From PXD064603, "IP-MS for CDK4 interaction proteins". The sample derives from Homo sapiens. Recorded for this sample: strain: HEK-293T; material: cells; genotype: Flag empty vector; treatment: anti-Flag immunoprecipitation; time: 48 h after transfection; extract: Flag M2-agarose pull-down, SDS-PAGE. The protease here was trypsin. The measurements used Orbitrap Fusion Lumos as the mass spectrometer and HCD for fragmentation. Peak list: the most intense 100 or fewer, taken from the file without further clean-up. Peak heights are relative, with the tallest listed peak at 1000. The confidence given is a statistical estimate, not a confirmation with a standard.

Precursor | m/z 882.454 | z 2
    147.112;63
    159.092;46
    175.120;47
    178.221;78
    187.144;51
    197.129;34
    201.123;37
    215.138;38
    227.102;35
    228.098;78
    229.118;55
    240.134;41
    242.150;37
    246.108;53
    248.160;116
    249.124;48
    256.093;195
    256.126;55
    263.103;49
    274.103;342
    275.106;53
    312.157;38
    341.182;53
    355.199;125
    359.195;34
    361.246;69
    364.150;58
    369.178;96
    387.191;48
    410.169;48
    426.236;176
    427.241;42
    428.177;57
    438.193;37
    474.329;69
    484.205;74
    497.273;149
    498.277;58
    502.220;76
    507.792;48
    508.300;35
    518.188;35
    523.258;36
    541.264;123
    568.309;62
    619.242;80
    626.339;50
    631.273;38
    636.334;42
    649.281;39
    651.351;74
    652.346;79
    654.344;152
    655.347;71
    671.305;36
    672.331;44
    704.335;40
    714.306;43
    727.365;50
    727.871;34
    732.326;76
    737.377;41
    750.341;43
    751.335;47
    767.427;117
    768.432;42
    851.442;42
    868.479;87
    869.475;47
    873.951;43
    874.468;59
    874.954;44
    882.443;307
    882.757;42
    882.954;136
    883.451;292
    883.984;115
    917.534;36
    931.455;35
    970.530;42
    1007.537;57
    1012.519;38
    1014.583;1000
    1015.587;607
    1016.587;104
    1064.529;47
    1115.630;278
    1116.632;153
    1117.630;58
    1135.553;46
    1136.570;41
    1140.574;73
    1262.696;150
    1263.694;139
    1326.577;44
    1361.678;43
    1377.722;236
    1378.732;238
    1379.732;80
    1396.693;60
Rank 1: DGTIDFTPGSE(+57.02)LLITK
ID confidence: 70%
Alternatives: another sequence or form, probability 30%
Neutral mass: 1762.893 Da
Explained peaks:
147.112  y1
187.144  internal-TI-CO
197.129  internal-TI-H2O
201.123  internal-ID-CO
215.138  internal-TI
229.118  internal-ID
246.108  a3
248.160  y2
249.124  internal-FT
256.093  b3-H2O
263.103  internal-DF
274.103  b3
275.106  b3 13C
359.195  a4
361.246  y3
364.150  internal-DFT
369.178  b4-H2O
387.191  b4
428.177  internal-PGSE(+57.02)
474.329  y4
484.205  b5-H2O
502.220  b5
507.792  y9++
541.264  internal-PGSE(+57.02)L
631.273  b6-H2O
649.281  b6
654.344  internal-PGSE(+57.02)LL
655.347  internal-PGSE(+57.02)LL 13C
732.326  b7-H2O
750.341  b7
873.951  prec-NH3++
917.534  y8
1014.583  y9
1015.587  y9 13C
1016.587  y9 13C2
1115.630  y10
1116.632  y10 13C
1117.630  y10 13C2
1262.696  y11
1263.694  y11 13C
1377.722  y12
1378.732  y12 13C
1379.732  y12 13C2